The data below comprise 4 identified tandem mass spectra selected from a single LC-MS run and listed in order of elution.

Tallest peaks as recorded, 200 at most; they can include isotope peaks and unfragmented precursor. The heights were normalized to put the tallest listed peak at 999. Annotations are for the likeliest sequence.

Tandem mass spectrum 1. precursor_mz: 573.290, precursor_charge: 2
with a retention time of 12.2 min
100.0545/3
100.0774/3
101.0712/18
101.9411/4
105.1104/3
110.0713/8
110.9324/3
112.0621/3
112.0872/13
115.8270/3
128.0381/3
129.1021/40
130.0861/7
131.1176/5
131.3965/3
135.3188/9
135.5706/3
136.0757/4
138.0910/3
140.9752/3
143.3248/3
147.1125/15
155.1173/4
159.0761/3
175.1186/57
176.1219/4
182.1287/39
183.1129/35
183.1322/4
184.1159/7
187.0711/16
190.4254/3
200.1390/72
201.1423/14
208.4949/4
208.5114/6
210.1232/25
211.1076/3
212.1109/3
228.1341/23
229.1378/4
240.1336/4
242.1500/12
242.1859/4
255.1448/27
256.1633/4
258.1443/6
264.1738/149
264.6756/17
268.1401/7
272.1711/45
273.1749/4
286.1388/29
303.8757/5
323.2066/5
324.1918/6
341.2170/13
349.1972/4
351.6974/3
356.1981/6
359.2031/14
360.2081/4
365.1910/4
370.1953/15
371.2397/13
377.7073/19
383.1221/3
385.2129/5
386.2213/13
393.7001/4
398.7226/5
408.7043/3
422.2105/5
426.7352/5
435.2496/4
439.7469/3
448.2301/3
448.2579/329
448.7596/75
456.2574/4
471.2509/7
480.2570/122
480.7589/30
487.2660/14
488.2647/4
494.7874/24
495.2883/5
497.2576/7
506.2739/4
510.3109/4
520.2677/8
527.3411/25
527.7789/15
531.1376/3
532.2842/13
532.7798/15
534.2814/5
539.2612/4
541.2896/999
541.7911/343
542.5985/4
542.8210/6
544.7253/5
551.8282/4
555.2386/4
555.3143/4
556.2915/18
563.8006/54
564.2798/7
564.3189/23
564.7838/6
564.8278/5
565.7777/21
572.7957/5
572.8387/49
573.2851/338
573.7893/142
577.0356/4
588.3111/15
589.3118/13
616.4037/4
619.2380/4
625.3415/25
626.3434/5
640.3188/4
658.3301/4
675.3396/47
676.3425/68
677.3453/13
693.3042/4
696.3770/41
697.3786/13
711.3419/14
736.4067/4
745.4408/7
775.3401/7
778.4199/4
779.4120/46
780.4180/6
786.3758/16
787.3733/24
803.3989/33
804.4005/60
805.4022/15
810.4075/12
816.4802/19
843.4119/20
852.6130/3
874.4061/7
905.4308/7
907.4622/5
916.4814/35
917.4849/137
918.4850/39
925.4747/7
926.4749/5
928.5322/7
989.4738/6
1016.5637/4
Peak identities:
175.1186,y1 +R
272.1711,y2 +P
371.2397,y3 +V
527.3411,y4 +R
480.2570,y8^2+
187.0711,b2 +AD
286.1388,b3 +V
619.2380,b6 +M(ox)AD
775.3401,b7 +R
874.4061,b8 +V
255.1448,y2-17
510.3109,y4-17
625.3415,y5-17
696.3770,y6-17
843.4119,y7-17
422.2105,y7-17^2+
448.2579,y8-64^2+
471.2509,y8-18^2+
555.2386,b6-64
711.3419,b7-64
810.4075,b8-64
907.4622,b9-64
159.0761,a2
258.1443,a3
541.2896,parent-64^2+
564.2798,parent-18^2+
573.2851,parent^2+
112.0872,Imm-R-17
176.1219,y1 M+1
273.1749,y2 M+1
448.7596,y8-64^2+ M+1
480.7589,y8^2+ M+1
541.7911,parent-64^2+ M+1
564.7838,parent-18^2+ M+1
573.7893,parent^2+ M+1
626.3434,y5-17 M+1
697.3786,y6-17 M+1
Leading candidate: ADVM(ox)ADRVPR (0.90)
Calculated mass: 1144.5659 Da
Backbone bonds with an ion: 6 of 9
Probable second peptide in the scan: QVLQSTQSPR (2+), giving b2 228.1341, b3 341.2170, y3 359.2031, y5 588.3111, y6 675.3396, y7 803.3989, y8 916.4814

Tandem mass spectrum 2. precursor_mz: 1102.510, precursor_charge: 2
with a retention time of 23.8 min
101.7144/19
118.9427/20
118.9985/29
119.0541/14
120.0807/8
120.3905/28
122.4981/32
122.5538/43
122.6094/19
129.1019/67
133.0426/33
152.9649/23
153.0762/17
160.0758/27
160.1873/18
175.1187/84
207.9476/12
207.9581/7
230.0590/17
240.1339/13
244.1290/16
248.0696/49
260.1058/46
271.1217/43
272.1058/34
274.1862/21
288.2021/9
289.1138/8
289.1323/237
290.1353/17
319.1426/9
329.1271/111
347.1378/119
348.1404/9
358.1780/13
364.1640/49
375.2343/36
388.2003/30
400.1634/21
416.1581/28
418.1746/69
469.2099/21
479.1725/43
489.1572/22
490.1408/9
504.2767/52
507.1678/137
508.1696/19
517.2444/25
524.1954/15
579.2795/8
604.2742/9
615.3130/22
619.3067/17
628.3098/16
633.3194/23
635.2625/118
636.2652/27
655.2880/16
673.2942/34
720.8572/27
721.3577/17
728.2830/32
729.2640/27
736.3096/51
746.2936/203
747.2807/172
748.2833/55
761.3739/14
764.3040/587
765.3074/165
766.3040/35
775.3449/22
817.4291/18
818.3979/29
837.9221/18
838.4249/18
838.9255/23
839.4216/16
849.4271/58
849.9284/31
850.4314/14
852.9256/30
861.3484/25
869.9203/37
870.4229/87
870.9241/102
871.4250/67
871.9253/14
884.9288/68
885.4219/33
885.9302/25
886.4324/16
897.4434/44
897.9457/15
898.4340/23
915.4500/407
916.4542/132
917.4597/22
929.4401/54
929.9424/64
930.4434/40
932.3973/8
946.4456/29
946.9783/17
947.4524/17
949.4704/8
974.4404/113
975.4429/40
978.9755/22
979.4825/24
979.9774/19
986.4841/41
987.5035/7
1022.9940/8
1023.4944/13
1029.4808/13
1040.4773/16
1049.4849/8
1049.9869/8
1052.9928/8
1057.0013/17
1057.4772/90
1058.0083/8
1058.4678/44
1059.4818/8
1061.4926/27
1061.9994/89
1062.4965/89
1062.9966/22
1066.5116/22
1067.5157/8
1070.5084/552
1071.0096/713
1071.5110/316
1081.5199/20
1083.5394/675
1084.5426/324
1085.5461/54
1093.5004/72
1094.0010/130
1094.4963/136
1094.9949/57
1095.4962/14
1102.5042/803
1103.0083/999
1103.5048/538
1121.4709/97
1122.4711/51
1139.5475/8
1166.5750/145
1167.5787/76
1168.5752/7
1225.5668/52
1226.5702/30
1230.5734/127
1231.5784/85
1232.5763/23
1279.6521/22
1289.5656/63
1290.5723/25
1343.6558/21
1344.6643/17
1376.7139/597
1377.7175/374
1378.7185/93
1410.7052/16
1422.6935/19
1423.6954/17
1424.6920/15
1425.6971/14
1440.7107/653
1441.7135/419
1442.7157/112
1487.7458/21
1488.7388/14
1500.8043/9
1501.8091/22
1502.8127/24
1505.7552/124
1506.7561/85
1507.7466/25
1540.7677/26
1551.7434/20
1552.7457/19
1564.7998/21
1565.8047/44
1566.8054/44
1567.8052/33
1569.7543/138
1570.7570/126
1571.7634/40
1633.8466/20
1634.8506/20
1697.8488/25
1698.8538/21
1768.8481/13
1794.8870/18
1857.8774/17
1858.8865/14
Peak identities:
175.1187,y1 +R
274.1862,y2 +V
375.2343,y3 +T
504.2767,y4 +E
633.3194,y5 +E
761.3739,y6 +Q
818.3979,y7 +G
915.4500,y8 +P
986.4841,y9 +A
1083.5394,y10 +P
1230.5734,y11 +M(ox)
1343.6558,y12 +I
1440.7107,y13 +P
720.8572,y13^2+
1569.7543,y14 +E
1697.8488,y15 +K
849.4271,y15^2+
1857.8774,y16 +C(cam)
929.4401,y16^2+
978.9755,y17^2+ +V
248.0696,b2 +C(cam)S
347.1378,b3 +V
507.1678,b4 +C(cam)
635.2625,b5 +K
764.3040,b6 +E
861.3484,b7 +P
974.4404,b8 +I
1121.4709,b9 +M(ox)
1289.5656,b11 +PA
615.3130,y5-18
897.4434,y8-18
1066.5116,y10-17
1166.5750,y11-64
1279.6521,y12-64
1376.7139,y13-64
1422.6935,y13-18
1505.7552,y14-64
1551.7434,y14-18
1633.8466,y15-64
817.4291,y15-64^2+
946.9783,y17-64^2+
230.0590,b2-18
329.1271,b3-18
489.1572,b4-18
746.2936,b6-18
747.2807,b6-17
1057.4772,b9-64
1225.5668,b11-64
133.0426,a1
319.1426,a3
479.1725,a4
736.3096,a6
946.4456,a8
1070.5084,parent-64^2+
1093.5004,parent-18^2+
1094.0010,parent-17^2+
1102.5042,parent^2+
260.1058,int(VC(cam))
289.1323,int(C(cam)K)
358.1780,int(PIM(ox))
388.2003,int(VC(cam)K)
400.1634,int(C(cam)KE-18)
418.1746,int(C(cam)KE)
517.2444,int(VC(cam)KE)
290.1353,int(C(cam)K) M+1
348.1404,b3 M+1
508.1696,b4 M+1
636.2652,b5 M+1
721.3577,y13^2+ M+1
748.2833,b6-17 M+1
765.3074,b6 M+1
766.3040,b6 M+2
849.9284,y15^2+ M+1
850.4314,y15^2+ M+2
916.4542,y8 M+1
917.4597,y8 M+2
929.9424,y16^2+ M+1
930.4434,y16^2+ M+2
947.4524,a8 M+1
975.4429,b8 M+1
979.4825,y17^2+ M+1
979.9774,y17^2+ M+2
1067.5157,y10-17 M+1
1071.0096,parent-64^2+ M+1
1071.5110,parent-64^2+ M+2
1084.5426,y10 M+1
1085.5461,y10 M+2
1094.4963,parent-17^2+ M+1
1094.9949,parent-17^2+ M+2
1095.4962,parent-17^2+ M+3
1103.0083,parent^2+ M+1
1103.5048,parent^2+ M+2
1122.4711,b9 M+1
1167.5787,y11-64 M+1
1168.5752,y11-64 M+2
1226.5702,b11-64 M+1
1231.5784,y11 M+1
1232.5763,y11 M+2
1290.5723,b11 M+1
1344.6643,y12 M+1
1377.7175,y13-64 M+1
1378.7185,y13-64 M+2
1423.6954,y13-18 M+1
1424.6920,y13-18 M+2
1425.6971,y13-18 M+3
1441.7135,y13 M+1
1442.7157,y13 M+2
1506.7561,y14-64 M+1
1507.7466,y14-64 M+2
1552.7457,y14-18 M+1
1570.7570,y14 M+1
1571.7634,y14 M+2
1634.8506,y15-64 M+1
1698.8538,y15 M+1
1858.8865,y16 M+1
Leading candidate: C(cam)SVC(cam)KEPIM(ox)PAPGQEETVR (0.99)
Calculated mass: 2203.0072 Da
Backbone bonds with an ion: 17 of 18

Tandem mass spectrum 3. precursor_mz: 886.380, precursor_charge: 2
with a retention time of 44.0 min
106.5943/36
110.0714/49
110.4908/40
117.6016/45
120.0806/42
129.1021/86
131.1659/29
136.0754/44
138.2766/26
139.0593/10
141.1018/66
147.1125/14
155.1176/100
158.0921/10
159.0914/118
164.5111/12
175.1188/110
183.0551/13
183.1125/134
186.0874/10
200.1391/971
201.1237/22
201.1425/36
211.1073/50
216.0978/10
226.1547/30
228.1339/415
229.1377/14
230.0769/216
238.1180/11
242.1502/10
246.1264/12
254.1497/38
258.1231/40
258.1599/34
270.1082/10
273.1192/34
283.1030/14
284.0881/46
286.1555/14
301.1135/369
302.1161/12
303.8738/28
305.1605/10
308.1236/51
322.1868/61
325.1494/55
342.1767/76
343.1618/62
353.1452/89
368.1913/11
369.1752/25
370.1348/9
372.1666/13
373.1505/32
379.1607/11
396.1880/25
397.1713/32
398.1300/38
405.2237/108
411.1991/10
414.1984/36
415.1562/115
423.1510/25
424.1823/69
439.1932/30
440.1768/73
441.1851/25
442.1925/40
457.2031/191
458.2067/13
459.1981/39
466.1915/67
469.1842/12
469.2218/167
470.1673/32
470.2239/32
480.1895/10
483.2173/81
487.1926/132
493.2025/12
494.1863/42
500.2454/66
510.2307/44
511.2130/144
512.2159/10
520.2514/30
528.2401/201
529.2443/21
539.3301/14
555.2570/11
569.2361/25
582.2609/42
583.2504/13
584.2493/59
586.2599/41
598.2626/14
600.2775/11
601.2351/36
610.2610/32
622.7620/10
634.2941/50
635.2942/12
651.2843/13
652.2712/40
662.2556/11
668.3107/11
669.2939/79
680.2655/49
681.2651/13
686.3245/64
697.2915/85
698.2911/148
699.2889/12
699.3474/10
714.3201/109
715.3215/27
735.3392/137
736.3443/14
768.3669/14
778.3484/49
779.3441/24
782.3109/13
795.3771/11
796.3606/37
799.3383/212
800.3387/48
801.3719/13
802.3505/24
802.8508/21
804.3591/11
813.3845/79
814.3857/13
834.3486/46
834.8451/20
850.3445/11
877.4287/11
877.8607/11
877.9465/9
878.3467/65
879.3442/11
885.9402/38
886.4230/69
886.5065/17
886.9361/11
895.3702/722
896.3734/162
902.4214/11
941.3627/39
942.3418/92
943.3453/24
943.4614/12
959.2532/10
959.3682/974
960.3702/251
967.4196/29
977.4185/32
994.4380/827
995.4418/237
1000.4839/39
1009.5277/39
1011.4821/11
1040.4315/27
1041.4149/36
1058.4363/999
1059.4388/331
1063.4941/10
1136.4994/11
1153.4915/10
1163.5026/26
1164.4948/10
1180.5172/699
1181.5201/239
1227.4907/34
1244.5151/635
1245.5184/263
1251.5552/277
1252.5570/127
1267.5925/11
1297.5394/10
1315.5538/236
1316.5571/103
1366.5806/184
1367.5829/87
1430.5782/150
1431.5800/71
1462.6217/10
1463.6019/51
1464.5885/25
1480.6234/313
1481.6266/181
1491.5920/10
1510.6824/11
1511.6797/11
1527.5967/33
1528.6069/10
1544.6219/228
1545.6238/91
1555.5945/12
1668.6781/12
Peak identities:
175.1188,y1 +R
322.1868,y2 +F
469.2218,y3 +M(ox)
584.2493,y4 +D
698.2911,y5 +N
799.3383,y6 +T
959.3682,y7 +C(cam)
480.1895,y7^2+
1058.4363,y8 +V
1244.5151,y9 +W
622.7620,y9^2+
1315.5538,y10 +A
1430.5782,y11 +D
1544.6219,y12 +N
228.1339,b2 +NI
342.1767,b3 +N
457.2031,b4 +D
528.2401,b5 +A
714.3201,b6 +W
813.3845,b7 +V
158.0921,y1-17
305.1605,y2-17
405.2237,y3-64
520.2514,y4-64
634.2941,y5-64
735.3392,y6-64
782.3109,y6-17
895.3702,y7-64
941.3627,y7-18
942.3418,y7-17
994.4380,y8-64
1040.4315,y8-18
1041.4149,y8-17
1180.5172,y9-64
1227.4907,y9-17
1251.5552,y10-64
1297.5394,y10-18
1366.5806,y11-64
1480.6234,y12-64
1527.5967,y12-17
211.1073,b2-17
325.1494,b3-17
439.1932,b4-18
440.1768,b4-17
510.2307,b5-18
511.2130,b5-17
697.2915,b6-17
795.3771,b7-18
796.3606,b7-17
200.1391,a2
500.2454,a5
686.3245,a6
877.8607,parent-17^2+
216.0978,int(TN)
230.0769,int(ND)
258.1231,int(AW)
258.1599,int(WV-28)
286.1555,int(WV)
301.1135,int(NDA)
343.1618,int(IND)
373.1505,int(DAW)
414.1984,int(INDA)
487.1926,int(NDAW)
120.0806,Imm-F
159.0914,Imm-W
201.1425,a2 M+1
229.1377,b2 M+1
302.1161,int(NDA) M+1
458.2067,b4 M+1
470.2239,y3 M+1
512.2159,b5-17 M+1
529.2443,b5 M+1
635.2942,y5-64 M+1
699.2889,y5 M+1
715.3215,b6 M+1
736.3443,y6-64 M+1
800.3387,y6 M+1
814.3857,b7 M+1
896.3734,y7-64 M+1
943.3453,y7-17 M+1
960.3702,y7 M+1
995.4418,y8-64 M+1
1059.4388,y8 M+1
1181.5201,y9-64 M+1
1245.5184,y9 M+1
1252.5570,y10-64 M+1
1316.5571,y10 M+1
1367.5829,y11-64 M+1
1431.5800,y11 M+1
1481.6266,y12-64 M+1
1528.6069,y12-17 M+1
1545.6238,y12 M+1
Leading candidate: NINDAWVC(cam)TNDM(ox)FR (0.99)
Calculated mass: 1770.7454 Da
Backbone bonds with an ion: 12 of 13

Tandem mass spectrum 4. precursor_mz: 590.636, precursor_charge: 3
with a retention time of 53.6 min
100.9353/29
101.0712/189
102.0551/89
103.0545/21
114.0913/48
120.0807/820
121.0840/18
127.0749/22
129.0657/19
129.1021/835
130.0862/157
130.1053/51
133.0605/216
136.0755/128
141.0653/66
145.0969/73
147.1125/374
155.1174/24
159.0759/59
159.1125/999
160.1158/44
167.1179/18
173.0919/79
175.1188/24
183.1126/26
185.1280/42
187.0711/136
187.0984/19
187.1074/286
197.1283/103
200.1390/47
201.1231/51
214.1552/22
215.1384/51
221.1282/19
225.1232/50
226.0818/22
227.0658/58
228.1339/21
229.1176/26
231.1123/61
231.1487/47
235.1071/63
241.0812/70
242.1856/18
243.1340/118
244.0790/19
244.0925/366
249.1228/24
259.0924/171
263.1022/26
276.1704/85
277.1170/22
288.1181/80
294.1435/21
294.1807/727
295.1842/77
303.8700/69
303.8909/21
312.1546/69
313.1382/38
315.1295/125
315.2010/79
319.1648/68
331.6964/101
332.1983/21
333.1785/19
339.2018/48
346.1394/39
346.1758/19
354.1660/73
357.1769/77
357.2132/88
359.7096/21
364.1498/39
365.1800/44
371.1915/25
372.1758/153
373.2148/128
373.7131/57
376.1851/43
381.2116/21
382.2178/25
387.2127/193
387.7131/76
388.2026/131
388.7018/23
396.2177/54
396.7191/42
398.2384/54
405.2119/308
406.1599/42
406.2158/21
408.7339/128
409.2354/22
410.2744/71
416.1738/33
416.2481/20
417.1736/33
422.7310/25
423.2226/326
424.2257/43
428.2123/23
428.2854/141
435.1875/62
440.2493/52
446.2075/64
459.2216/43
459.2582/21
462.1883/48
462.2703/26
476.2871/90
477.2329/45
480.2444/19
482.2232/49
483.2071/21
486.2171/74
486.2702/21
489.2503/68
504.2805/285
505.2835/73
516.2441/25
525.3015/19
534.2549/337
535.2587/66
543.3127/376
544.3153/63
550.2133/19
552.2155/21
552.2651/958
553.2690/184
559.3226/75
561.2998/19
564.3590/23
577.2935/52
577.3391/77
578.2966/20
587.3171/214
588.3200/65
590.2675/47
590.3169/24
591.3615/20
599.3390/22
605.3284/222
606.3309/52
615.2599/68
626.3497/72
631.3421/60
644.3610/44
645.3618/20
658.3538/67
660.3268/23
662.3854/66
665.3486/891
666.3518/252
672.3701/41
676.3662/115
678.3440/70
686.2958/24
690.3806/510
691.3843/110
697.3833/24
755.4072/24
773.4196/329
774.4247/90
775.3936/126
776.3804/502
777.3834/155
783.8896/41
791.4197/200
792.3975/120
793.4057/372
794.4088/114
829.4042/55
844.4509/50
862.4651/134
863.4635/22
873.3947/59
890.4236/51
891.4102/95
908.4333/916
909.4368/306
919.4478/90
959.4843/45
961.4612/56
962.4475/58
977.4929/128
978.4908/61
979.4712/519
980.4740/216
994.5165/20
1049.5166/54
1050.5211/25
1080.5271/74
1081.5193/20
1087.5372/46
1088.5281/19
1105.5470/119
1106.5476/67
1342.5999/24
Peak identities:
147.1125,y1 +K
294.1807,y2 +F
423.2226,y3 +E
552.2651,y4 +E
665.3486,y5 +I
333.1785,y5^2+
793.4057,y6 +Q
908.4333,y7 +D
979.4712,y8 +A
1080.5271,y9 +T
792.3975,y13^2+
187.1074,b2 +SV
315.2010,b3 +K
428.2854,b4 +I
543.3127,b5 +D
690.3806,b6 +F
396.2177,b7^2+ +T
862.4651,b8 +A
977.4929,b9 +D
489.2503,b9^2+
1105.5470,b10 +Q
129.1021,y1-18
130.0862,y1-17
276.1704,y2-18
405.2119,y3-18
534.2549,y4-18
775.3936,y6-18
776.3804,y6-17
388.2026,y6-18^2+
890.4236,y7-18
891.4102,y7-17
446.2075,y7-17^2+
961.4612,y8-18
962.4475,y8-17
783.8896,y13-17^2+
410.2744,b4-18
525.3015,b5-18
672.3701,b6-18
773.4196,b7-18
387.2127,b7-18^2+
844.4509,b8-18
422.7310,b8-18^2+
959.4843,b9-18
480.2444,b9-18^2+
1087.5372,b10-18
159.1125,a2
662.3854,a6
145.0969,int(TA-28)
159.0759,int(AD-28)
173.0919,int(TA)
187.0711,int(AD)
201.1231,int(ID-28)
215.1384,int(IE-28)
221.1282,int(FT-28)
225.1232,int(IE-18)
229.1176,int(ID)
231.1123,int(FT-18)
235.1071,int(DF-28)
241.0812,int(EE-18)
242.1856,int(KI)
243.1340,int(IE)
244.0925,int(DQ)
249.1228,int(FT)
259.0924,int(EE)
263.1022,int(DF)
277.1170,int(EF)
288.1181,int(TAD)
315.1295,int(ADQ)
346.1394,int(DFT-18)
354.1660,int(IEE-18)
357.1769,int(DQI)
357.2132,int(KID)
364.1498,int(DFT)
371.1915,int(QIE)
372.1758,int(IEE)
376.1851,int(IDF)
406.1599,int(EEF)
416.1738,int(TADQ)
428.2123,int(ADQI)
435.1875,int(DFTA)
477.2329,int(IDFT)
486.2171,int(DQIE)
504.2805,int(KIDF)
101.0712,Imm-Q
102.0551,Imm-E
120.0807,Imm-F
121.0840,Imm-F M+1
130.1053,y1-18 M+1
160.1158,a2 M+1
295.1842,y2 M+1
387.7131,b7-18^2+ M+1
388.7018,y6-18^2+ M+1
396.7191,b7^2+ M+1
406.2158,y3-18 M+1
424.2257,y3 M+1
505.2835,int(KIDF) M+1
535.2587,y4-18 M+1
544.3153,b5 M+1
553.2690,y4 M+1
666.3518,y5 M+1
691.3843,b6 M+1
774.4247,b7-18 M+1
777.3834,y6-17 M+1
794.4088,y6 M+1
863.4635,b8 M+1
909.4368,y7 M+1
978.4908,b9 M+1
980.4740,y8 M+1
1106.5476,b10 M+1
Leading candidate: SVKIDFTADQIEEFK (0.99)
Calculated mass: 1768.8883 Da
Backbone bonds with an ion: 13 of 14

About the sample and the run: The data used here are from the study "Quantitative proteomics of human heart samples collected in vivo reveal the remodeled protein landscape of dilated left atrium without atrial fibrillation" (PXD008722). The analysed material came from Homo sapiens. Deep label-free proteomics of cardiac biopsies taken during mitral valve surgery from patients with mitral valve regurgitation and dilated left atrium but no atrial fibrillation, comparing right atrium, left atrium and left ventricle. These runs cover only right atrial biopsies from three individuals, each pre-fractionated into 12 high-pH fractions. Conditions of this sample: material: right atrium biopsy; clinical group: mitral valve regurgitation; fraction: 9. The digest was prepared with trypsin. Instrument: Q Exactive, HCD.